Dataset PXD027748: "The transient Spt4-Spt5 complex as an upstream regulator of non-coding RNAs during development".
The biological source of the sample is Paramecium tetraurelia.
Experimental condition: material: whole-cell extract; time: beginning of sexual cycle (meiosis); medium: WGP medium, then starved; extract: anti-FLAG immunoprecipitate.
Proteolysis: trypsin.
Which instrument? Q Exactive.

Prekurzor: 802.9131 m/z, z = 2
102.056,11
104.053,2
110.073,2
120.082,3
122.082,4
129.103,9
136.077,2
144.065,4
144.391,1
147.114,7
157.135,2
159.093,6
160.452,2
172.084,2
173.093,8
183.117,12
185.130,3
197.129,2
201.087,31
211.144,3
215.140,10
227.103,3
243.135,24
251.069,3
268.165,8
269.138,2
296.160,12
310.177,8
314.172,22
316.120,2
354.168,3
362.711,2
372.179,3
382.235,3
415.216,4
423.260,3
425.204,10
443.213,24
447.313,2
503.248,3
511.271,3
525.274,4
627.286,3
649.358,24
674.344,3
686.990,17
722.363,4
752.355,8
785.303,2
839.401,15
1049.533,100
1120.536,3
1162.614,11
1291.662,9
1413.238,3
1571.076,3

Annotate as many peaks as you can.
* 147.114 = y1 +K
* 310.177 = y2 +Y
* 423.260 = y3 +L
* 649.358 = y5 +PE
* 752.355 = y6 +C
* 839.401 = y7 +S
* 1049.533 = y9 +PL
* 525.274 = y9^2
* 1162.614 = y10 +L
* 1291.662 = y11 +E
* 201.087 = b2 +EA
* 314.172 = b3 +I
* 443.213 = b4 +E
* 129.103 = y1-18
* 296.160 = b3-18
* 425.204 = b4-18
* 102.056 = a1
* 173.093 = a2
* 157.135 = int AI-28
* 185.130 = int AI
* 211.144 = int LP
* 215.140 = int IE-28
* 227.103 = int PE
* 243.135 = int IE
* 503.248 = int PELY
* 627.286 = int PLSCPE
* 136.077 = imm. Y

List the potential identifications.
EAIELPLSCPELYK, high

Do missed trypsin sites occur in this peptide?
None.